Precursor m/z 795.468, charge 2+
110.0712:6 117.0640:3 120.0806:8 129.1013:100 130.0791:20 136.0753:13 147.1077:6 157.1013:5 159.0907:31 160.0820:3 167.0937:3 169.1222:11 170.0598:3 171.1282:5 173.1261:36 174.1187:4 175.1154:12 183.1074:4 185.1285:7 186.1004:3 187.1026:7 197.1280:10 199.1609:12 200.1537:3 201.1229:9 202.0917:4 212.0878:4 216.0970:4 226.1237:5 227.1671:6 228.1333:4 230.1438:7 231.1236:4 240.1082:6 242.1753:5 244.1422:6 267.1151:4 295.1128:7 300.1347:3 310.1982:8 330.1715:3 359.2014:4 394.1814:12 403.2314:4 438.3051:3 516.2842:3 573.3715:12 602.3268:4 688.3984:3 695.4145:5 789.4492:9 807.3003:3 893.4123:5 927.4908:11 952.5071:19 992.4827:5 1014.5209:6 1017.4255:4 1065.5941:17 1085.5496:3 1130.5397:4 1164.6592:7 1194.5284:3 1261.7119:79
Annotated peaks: 573.3715 = y5, 688.3984 = y6 +D, 789.4492 = y7 +T, 952.5071 = y8 +Y, 1065.5941 = y9 +L, 1164.6592 = y10 +V, 1261.7119 = y11 +P, 695.4145 = y12^2 +K, 201.1229 = b2 +SL, 244.1422 = y2-H2O, 173.1261 = a2, 438.3051 = int LKPV, 136.0753 = imm. Y
Potential peptides:
* SLKPVLYTDLVVSR - near certain, 99%
Modified residues: none
Calculated monoisotopic mass: 1588.9188 Da
Matched intensity: 35%
Bond coverage: 8 of 13
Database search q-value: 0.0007
From protein: Isoform 2 of PH and SEC7 domain-containing protein 1 (Psd, Q5DTT2-2)
Taxon: Mus musculus
Observed mass: 1588.921 Da

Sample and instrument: The biological material was derived from Mus musculus. Sample conditions: extract: anti-Kv1.2 immunoprecipitate (CHAPS-solubilised). Protein cleavage by trypsin. The instrument in this experiment was Q Exactive.